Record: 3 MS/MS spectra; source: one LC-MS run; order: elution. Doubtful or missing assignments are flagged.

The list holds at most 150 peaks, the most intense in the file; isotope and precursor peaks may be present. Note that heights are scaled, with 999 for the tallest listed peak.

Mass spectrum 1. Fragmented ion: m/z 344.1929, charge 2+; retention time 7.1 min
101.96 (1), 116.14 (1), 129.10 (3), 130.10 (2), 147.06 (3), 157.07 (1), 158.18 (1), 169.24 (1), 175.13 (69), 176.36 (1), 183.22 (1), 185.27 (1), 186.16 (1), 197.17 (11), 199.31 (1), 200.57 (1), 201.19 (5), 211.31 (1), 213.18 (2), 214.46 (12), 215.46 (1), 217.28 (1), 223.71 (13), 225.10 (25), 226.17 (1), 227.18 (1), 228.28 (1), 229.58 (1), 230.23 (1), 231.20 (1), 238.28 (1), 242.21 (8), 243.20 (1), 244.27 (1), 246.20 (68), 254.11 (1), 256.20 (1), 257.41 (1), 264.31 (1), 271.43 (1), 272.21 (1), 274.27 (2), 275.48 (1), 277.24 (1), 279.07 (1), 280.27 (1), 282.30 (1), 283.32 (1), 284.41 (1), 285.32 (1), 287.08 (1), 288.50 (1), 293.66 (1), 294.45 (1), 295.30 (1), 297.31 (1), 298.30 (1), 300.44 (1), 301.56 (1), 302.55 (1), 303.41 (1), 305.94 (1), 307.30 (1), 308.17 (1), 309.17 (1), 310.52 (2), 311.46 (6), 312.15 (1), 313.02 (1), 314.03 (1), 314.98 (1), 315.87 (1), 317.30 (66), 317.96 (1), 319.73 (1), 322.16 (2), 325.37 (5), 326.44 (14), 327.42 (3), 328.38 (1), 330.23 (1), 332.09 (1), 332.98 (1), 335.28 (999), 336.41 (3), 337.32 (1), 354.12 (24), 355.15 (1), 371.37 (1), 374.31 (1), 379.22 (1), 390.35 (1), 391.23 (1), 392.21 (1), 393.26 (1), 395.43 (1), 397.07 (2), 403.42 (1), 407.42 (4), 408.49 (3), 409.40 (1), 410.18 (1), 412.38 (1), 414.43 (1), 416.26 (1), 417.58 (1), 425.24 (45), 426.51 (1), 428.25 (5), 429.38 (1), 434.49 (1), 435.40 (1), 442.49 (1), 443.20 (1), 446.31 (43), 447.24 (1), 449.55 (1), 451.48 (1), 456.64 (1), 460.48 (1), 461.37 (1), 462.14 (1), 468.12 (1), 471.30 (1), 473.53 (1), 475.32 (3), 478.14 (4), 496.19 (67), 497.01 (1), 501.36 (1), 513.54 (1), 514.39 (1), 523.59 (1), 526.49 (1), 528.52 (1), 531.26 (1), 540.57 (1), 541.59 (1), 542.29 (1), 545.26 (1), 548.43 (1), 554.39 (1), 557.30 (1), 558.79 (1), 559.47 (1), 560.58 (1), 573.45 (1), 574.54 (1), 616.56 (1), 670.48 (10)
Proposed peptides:
* AGLEAAR [strong]
Peak identities: 175.13 -> y1, 225.10 -> b3-NH3, 246.20 -> y2, 317.30 -> y3, 335.28 -> precursor-H2O^2, 354.12 -> b4-NH3, 355.15 -> b4-NH3 isotope, 425.24 -> b5-NH3, 446.31 -> y4, 447.24 -> y4 isotope, 496.19 -> b6-NH3, 497.01 -> b6-NH3 isotope

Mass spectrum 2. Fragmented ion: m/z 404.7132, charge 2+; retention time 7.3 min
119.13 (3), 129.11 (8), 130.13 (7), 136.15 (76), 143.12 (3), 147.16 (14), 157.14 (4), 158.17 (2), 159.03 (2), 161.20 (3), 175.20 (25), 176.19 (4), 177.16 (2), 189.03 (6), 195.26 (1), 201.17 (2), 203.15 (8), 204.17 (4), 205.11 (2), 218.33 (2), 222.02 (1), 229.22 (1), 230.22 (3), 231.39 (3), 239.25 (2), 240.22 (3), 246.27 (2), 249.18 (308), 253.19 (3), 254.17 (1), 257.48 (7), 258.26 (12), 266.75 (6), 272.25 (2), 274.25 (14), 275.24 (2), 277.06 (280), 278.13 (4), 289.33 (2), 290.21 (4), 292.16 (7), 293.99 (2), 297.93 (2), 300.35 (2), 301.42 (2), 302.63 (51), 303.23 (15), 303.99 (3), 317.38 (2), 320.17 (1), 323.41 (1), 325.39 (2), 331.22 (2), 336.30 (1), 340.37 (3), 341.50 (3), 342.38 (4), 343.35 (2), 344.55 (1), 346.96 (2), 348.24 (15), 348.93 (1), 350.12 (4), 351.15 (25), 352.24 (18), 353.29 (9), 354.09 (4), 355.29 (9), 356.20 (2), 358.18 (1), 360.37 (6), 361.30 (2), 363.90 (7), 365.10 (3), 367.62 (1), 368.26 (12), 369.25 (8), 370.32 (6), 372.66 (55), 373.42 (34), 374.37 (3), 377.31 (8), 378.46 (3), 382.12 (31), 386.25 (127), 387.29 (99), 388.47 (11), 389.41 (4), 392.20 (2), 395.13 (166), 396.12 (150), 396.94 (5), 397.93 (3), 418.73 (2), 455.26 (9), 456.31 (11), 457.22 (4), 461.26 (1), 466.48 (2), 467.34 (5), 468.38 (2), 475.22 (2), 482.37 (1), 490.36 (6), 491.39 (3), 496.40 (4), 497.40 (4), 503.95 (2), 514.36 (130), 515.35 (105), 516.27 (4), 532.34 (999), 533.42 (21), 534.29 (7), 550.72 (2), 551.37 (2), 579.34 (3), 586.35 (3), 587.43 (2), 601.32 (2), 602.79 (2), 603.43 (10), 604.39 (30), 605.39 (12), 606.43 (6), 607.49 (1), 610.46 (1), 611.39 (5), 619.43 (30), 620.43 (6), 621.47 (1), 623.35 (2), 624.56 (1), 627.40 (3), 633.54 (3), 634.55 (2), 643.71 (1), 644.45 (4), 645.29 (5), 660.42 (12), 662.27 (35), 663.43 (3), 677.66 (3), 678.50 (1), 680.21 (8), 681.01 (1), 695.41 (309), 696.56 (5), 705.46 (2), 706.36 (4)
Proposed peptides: unidentified

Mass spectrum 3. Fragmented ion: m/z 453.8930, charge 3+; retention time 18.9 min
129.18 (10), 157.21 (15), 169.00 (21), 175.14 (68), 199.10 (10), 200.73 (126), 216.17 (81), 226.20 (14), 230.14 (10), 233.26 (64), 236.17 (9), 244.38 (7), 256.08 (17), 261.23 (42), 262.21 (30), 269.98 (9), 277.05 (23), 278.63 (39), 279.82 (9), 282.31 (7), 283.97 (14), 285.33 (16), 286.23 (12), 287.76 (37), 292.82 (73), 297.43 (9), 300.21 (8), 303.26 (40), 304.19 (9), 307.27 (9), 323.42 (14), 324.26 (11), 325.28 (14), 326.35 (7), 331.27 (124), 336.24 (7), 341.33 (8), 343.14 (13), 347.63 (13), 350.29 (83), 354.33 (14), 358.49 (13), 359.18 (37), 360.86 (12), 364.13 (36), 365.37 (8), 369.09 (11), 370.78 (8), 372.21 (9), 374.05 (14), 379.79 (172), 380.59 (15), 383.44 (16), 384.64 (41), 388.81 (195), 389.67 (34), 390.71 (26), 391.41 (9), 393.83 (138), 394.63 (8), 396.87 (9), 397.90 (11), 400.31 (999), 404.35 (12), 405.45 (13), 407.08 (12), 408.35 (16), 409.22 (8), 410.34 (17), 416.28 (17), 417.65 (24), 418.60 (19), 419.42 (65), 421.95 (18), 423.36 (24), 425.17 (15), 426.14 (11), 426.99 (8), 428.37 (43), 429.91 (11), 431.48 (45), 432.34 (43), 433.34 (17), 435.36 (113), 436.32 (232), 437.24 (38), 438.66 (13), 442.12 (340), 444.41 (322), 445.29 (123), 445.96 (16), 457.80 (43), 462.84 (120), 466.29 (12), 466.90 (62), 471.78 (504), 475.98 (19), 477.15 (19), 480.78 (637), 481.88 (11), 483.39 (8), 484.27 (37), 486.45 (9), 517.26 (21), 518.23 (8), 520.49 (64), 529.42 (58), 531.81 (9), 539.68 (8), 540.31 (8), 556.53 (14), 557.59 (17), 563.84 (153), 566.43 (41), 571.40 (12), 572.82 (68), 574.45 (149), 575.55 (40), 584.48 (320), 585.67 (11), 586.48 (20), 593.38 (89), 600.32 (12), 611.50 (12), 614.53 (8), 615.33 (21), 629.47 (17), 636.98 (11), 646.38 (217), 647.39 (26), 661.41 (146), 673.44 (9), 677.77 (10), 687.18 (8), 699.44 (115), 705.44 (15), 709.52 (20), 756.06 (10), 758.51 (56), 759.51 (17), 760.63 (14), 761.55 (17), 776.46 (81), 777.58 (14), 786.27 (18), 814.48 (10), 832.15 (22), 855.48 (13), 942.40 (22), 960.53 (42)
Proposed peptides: unassigned

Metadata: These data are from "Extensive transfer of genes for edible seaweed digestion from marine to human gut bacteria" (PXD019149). The sample under study is from Bacteroides thetaiotaomicron. Recorded for this sample: strain: 3731. The digest was prepared with trypsin. Instrument and fragmentation method: LTQ Orbitrap Classic, CID. Low-resolution MS/MS; allow 0.5 m/z on fragment masses.